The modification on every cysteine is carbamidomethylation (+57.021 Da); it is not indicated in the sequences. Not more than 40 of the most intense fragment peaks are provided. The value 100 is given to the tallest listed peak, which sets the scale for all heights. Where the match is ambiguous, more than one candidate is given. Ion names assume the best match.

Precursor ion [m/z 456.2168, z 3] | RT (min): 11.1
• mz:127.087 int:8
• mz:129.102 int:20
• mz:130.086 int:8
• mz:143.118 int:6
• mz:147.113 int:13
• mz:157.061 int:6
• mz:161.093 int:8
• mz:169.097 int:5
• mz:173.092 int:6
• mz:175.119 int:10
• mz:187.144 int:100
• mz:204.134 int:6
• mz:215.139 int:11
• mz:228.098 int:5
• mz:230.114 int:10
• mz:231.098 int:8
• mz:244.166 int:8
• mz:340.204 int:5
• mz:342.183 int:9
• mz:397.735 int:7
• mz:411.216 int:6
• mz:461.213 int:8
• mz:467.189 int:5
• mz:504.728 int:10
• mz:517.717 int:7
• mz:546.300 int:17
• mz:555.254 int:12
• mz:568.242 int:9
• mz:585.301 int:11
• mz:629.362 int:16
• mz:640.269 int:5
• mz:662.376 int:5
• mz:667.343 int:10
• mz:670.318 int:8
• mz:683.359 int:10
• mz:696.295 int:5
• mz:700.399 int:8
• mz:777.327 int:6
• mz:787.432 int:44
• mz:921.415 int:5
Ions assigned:
147.113  y1
204.134  y2
670.318  y6
921.415  y9
461.213  y9^2
504.728  y10^2
555.254  y11^2
129.102  y1-18
130.086  y1-17
Call: (carb)-TLTSGGHAEHEGK (prob. 99%)
Monoisotopic mass: 1365.6273 Da
Explained intensity: 20%
Cleavages seen: 6 of 12
Precursor neutral mass: 1365.629 Da

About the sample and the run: The sample comes from Homo sapiens. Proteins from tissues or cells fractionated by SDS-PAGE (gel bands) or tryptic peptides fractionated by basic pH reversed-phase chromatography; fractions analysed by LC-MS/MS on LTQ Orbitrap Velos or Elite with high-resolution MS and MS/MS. Sample conditions: clinical group: histologically normal; time: adult; material: monocytes; extract: basic reversed-phase peptide fractionation; method: basic reversed-phase fractionation, LTQ Orbitrap Elite; fraction: 08. For digestion, trypsin was used. These are HCD spectra.